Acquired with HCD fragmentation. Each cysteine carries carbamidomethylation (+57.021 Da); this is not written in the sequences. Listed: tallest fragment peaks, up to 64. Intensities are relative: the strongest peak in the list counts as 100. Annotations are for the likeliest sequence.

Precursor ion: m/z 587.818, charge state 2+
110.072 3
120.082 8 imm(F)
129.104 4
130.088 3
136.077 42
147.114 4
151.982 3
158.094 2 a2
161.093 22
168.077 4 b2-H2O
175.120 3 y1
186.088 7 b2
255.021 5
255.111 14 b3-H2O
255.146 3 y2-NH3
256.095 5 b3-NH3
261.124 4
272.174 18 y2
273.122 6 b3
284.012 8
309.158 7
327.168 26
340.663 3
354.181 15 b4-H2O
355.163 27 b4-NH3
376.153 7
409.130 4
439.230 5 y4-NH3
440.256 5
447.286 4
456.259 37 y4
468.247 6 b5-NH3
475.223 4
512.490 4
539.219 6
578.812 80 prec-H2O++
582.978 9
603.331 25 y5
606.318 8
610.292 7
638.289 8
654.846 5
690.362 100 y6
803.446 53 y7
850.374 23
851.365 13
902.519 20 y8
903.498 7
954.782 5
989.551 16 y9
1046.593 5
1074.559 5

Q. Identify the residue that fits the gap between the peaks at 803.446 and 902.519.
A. Peak-to-peak difference 99.073; matches valine (V), residue mass 99.068.

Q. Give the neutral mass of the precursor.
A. 1173.621 Da. Working: subtract the proton mass 1.00728 from the m/z, then multiply by 2.

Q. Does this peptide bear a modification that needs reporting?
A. No, nothing to report.

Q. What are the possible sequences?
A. QGSVISFPSPR
P(correct): 99%